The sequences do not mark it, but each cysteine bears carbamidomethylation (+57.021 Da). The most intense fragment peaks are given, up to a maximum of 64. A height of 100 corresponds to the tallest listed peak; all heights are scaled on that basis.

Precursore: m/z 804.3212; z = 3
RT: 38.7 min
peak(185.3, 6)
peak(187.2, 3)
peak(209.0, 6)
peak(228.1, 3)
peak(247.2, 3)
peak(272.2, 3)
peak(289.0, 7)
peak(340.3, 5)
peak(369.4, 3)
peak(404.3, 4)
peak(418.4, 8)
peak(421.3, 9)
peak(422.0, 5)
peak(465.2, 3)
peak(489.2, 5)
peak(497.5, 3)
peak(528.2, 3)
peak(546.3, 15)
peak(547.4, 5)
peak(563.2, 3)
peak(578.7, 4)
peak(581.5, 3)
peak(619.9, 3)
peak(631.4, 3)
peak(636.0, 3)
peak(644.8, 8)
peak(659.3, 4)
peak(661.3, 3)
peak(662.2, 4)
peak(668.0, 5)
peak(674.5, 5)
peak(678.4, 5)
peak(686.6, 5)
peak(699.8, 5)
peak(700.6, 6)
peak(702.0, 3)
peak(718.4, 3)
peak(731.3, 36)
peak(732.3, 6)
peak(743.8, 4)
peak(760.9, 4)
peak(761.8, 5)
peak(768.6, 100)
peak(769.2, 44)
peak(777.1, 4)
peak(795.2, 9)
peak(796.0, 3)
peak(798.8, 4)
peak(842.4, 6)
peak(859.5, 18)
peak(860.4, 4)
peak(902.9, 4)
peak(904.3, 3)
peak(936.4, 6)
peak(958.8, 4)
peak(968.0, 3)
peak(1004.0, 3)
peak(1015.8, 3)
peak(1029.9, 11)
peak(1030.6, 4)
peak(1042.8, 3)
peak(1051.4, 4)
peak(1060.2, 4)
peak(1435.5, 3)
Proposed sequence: NGFDEDEEGDDETVQGQGAEGGR
Assignment confidence: 99%
PTMs: none | Theoretical neutral mass: 2409.9429 Da | Explained intensity: 28% | Cleavages seen: 9 of 22 | Stretches of unproven order: N1-E5, G9-V14, E20-R23
Annotated peaks:
peak(185.3, 6) = unknown
peak(187.2, 3) = unknown
peak(209.0, 6) = unknown
peak(228.1, 3) = unknown
peak(247.2, 3) = unknown
peak(272.2, 3) = y3-NH3
peak(289.0, 7) = unknown
peak(340.3, 5) = unknown
peak(369.4, 3) = unknown
peak(404.3, 4) = unknown
peak(418.4, 8) = y4
peak(421.3, 9) = y9-H2O++
peak(422.0, 5) = unknown
peak(465.2, 3) = unknown
peak(489.2, 5) = y5
peak(497.5, 3) = unknown
peak(528.2, 3) = unknown
peak(546.3, 15) = y6
peak(547.4, 5) = y6 isotope
peak(563.2, 3) = b5
peak(578.7, 4) = unknown
peak(581.5, 3) = unknown
peak(619.9, 3) = unknown
peak(631.4, 3) = unknown
peak(636.0, 3) = unknown
peak(644.8, 8) = unknown
peak(659.3, 4) = unknown
peak(661.3, 3) = b6-NH3
peak(662.2, 4) = unknown
peak(668.0, 5) = unknown
peak(674.5, 5) = y7
peak(678.4, 5) = b6
peak(686.6, 5) = unknown
peak(699.8, 5) = unknown
peak(700.6, 6) = unknown
peak(702.0, 3) = unknown
peak(718.4, 3) = unknown
peak(731.3, 36) = y8
peak(732.3, 6) = y8 isotope
peak(743.8, 4) = unknown
peak(760.9, 4) = unknown
peak(761.8, 5) = unknown
peak(768.6, 100) = unknown
peak(769.2, 44) = unknown
peak(777.1, 4) = b14++
peak(795.2, 9) = unknown
peak(796.0, 3) = unknown
peak(798.8, 4) = unknown
peak(842.4, 6) = unknown
peak(859.5, 18) = y9
peak(860.4, 4) = unknown
peak(902.9, 4) = unknown
peak(904.3, 3) = unknown
peak(936.4, 6) = b8
peak(958.8, 4) = unknown
peak(968.0, 3) = unknown
peak(1004.0, 3) = unknown
peak(1015.8, 3) = unknown
peak(1029.9, 11) = unknown
peak(1030.6, 4) = unknown
peak(1042.8, 3) = unknown
peak(1051.4, 4) = unknown
peak(1060.2, 4) = unknown
peak(1435.5, 3) = b13-H2O

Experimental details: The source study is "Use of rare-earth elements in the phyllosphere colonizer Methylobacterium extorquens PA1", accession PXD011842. Sampled organism(s): Methylorubrum extorquens PA1. Recorded for this sample: strain: PA1; material: bacterial cells. Digestion protease: trypsin. The spectra come from Orbitrap Fusion, and fragmentation was by HCD. Fragment m/z values are accurate only to about 0.5.